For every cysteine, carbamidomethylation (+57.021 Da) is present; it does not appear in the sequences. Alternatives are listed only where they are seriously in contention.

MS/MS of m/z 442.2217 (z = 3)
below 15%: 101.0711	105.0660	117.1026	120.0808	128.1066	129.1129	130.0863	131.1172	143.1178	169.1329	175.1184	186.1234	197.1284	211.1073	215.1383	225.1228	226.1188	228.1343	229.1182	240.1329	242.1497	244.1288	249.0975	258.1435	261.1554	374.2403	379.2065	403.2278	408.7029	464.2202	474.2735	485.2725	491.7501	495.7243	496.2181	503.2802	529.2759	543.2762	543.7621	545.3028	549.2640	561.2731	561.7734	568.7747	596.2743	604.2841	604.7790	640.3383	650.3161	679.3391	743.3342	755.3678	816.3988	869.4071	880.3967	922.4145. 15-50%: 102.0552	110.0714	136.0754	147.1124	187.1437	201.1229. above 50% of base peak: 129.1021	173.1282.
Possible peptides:
1) VQDLNDHNLEK (99%)
Precursor error: +1.0 ppm
Order not fixed by the main ion series: V1-Q2, N8-E10
Interpreted peaks:
| m/z | ion |
|---|---|
| 101.07 | immonium Q |
| 102.06 | immonium E |
| 110.07 | immonium H |
| 129.10 | y1-18 |
| 130.09 | y1-17 |
| 147.11 | y1 |
| 211.11 | b2-17 |
| 228.13 | b2 |
| 258.14 | y2-18 |
| 485.27 | y4-18 |
| 491.75 | y8^2 |
| 503.28 | y4 |
| 549.26 | y9^2 |
| 604.28 | y10-18^2 |
| 604.78 | y10-17^2 |
| 640.34 | y5 |
| 755.37 | y6 |
| 869.41 | y7 |

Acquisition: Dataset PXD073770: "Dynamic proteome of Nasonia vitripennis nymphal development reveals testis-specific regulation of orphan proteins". Sample organism: Nasonia vitripennis. Digestion of the proteins employed trypsin. Instrument: Q Exactive HF.